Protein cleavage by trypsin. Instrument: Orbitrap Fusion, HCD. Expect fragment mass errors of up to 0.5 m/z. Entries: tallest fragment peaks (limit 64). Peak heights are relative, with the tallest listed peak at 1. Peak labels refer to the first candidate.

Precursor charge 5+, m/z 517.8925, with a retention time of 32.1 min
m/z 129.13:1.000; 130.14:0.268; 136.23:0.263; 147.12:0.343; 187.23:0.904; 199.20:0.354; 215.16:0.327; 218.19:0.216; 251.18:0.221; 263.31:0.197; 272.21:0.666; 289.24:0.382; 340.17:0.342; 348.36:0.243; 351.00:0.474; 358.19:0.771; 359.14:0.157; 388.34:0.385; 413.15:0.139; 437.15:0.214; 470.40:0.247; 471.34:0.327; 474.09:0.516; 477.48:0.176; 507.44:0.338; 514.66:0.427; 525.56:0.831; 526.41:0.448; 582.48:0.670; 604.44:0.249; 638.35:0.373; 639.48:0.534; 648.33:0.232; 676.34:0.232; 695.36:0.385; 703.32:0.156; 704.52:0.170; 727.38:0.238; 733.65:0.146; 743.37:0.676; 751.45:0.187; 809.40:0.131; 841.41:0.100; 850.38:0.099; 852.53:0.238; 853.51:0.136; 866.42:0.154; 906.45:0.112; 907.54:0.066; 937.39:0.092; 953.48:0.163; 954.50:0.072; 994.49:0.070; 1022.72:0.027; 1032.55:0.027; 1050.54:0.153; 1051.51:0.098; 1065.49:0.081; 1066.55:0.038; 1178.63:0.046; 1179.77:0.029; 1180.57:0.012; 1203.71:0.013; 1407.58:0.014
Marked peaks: 147.12: y1; 218.19: y2; 289.24: y3; 388.34: y4; 525.56: y5; 263.31: y5++; 638.35: y6; 751.45: y7; 852.53: y8; 477.48: y9++; 1050.54: y10; 1178.63: y11; 582.48: y16+++; 358.19: b3; 471.34: b4; 727.38: b7; 841.41: b8; 704.52: b13++; 129.13: y1-H2O; 507.44: y5-H2O; 1032.55: y10-H2O; 340.17: b3-H2O; 695.36: b13-H2O++; 733.65: b20+++ or y7-H2O; 514.66: precursor-H2O^5; 136.23: immonium Y; 359.14: b3 iso1; 853.51: y8 iso1; 1051.51: y10 iso1; 1179.77: y11 iso1
Rank 1: GYHLAQGNPAREIKPTTILHVAAK (confidence 99%)
Modified residues: none | Calculated monoisotopic mass: 2584.4238 Da | Precursor mass error: +0.9 ppm | Neutral mass: 2584.426 Da | Residues whose order the peaks leave open: G1-H3, A5-G7, P9-I13